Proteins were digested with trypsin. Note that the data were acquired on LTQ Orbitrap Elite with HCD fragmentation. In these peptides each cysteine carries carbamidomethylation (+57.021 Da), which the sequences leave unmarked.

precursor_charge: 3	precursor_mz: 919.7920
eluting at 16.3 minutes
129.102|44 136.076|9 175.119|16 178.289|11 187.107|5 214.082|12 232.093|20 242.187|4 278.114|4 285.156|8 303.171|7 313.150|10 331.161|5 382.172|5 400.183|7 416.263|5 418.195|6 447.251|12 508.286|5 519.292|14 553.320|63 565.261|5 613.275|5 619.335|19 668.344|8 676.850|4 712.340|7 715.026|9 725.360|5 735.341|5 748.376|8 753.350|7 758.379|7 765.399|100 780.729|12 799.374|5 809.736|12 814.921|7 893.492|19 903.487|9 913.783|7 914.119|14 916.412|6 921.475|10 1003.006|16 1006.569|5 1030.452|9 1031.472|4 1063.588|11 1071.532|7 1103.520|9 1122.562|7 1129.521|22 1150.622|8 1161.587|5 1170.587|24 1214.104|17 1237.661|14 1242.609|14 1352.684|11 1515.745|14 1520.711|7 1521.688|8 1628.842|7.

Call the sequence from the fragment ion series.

The precursor at m/z 919.7920 with charge 3+ has a neutral mass of 2756.354 Da.

From a start of water plus a proton (19.018), the y ions read from the C-terminal end:
y1 175.119: +156.101 = R
y3 416.263: +241.144 = a gap consistent with L/I + Q
y4 553.320: +137.057 = H
y5 668.344: +115.024 = D
y6 765.399: +97.055 = P
y7 893.492: +128.093 = K
y8 1006.569: +113.077 = L/I
y9 1063.588: +57.019 = G
y10 1150.622: +87.034 = S
y11 1237.661: +87.039 = S
y12 1352.684: +115.023 = D
y13 1515.745: +163.061 = Y
y14 1628.842: +113.097 = L/I
End of the y ladder to MH+: 1128.52 = residues left unassigned

b series, read from the N-terminus, beginning at a proton (1.007):
b ion 232.093: +231.086 = a gap consistent with A + C(+57.02)
b ion 331.161: +99.068 = V
b ion 418.195: +87.034 = S
b ion 753.350: +335.155 = residues left unassigned
b ion 916.412: +163.062 = Y
b ion 1030.452: +114.040 = N
b ion 1129.521: +99.069 = V
b ion 1242.609: +113.088 = L/I
b ion 1520.711: +278.102 = a gap consistent with D + Y, or F + M

These singly charged ions give only part of the sequence: [gap 231.086]VS[gap 335.155]YNVLYDSSGLKPDH[gap 241.144]R. L is written for L/I.

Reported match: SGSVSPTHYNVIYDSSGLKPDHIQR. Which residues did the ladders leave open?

SGS accounts for the 231.086 gap (calc. 231.086).
PTH accounts for the 335.155 gap (calc. 335.159).
IQ accounts for the 241.144 gap (calc. 241.143).
The whole peptide comes to 2756.352 Da, against 2756.354 measured.

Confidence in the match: 99%
Ion assignments: 765.40 = y6; 553.32 = y4; 1170.59 = y20(2+); 1129.52 = b11; 232.09 = b3; 893.49 = y7; 619.34 = y11(2+); 1214.10 = y21(2+); 175.12 = y1; 1003.01 = y17(2+); 914.12 = parent-NH3(3+); 1515.75 = y13; 1237.66 = y11; 1242.61 = b12; 214.08 = b3-H2O; 447.25 = y7(2+); 1063.59 = y9; 1352.68 = y12; 921.48 = y16(2+); 313.15 = b4-H2O; 1030.45 = b10; 136.08 = Imm-Y; 1150.62 = y10; 748.38 = y6-NH3; 668.34 = y5; 400.18 = b5-H2O; 1628.84 = y14; 1071.53 = y18(2+); 753.35 = b8; 758.38 = y13(2+); 814.92 = y14(2+); 913.78 = parent-H2O(3+); 1520.71 = b14; 712.34 = int. PTHYNV; 916.41 = b9; 418.20 = b5; 1161.59 = y20-H2O(2+); 613.28 = int. PTHYN; 331.16 = b4; 565.26 = b11(2+); 735.34 = b8-H2O; 1006.57 = y8; 725.36 = a8; 416.26 = y3; 187.11 = int. SV; 278.11 = int. YN; 676.85 = y12(2+); 242.19 = int. LK